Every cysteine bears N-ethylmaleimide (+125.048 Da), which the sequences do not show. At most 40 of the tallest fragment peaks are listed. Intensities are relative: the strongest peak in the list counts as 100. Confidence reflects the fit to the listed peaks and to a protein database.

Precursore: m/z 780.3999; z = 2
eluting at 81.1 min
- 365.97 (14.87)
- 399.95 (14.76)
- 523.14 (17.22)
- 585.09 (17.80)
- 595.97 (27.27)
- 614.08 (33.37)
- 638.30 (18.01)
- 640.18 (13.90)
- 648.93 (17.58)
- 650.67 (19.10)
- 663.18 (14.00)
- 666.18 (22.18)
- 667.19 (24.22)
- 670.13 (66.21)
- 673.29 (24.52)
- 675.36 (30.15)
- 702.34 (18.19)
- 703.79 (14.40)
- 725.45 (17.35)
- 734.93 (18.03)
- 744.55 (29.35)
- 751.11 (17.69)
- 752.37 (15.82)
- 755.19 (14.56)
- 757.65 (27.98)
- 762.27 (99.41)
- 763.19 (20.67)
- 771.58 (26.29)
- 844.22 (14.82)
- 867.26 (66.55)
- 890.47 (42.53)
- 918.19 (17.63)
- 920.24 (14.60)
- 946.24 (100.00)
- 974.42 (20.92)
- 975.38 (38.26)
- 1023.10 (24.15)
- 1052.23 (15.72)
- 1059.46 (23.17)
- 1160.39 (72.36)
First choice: VSNVTLYLFDSSSK
Certainty: 90%
Molecular formula: C70H110N16O24 | Theoretical neutral mass: 1558.7879 Da | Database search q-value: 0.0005 | Precursor neutral mass: 1558.785 Da | Order taken from the database: V1-V4, Y7-L8, D10-K14
Fragment assignments: y8 at 946.24; y10 at 1160.39; y6 at 670.13; b8 at 890.47; b6 at 614.08; precursor-H2O²⁺ at 771.58; y9 at 1059.46; y5 at 523.14; b4 at 399.95

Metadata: For digestion, trypsin was used. Note that the data were acquired on Orbitrap Fusion Lumos with CID fragmentation. Fragments were measured at unit resolution, so match them within 0.5 m/z.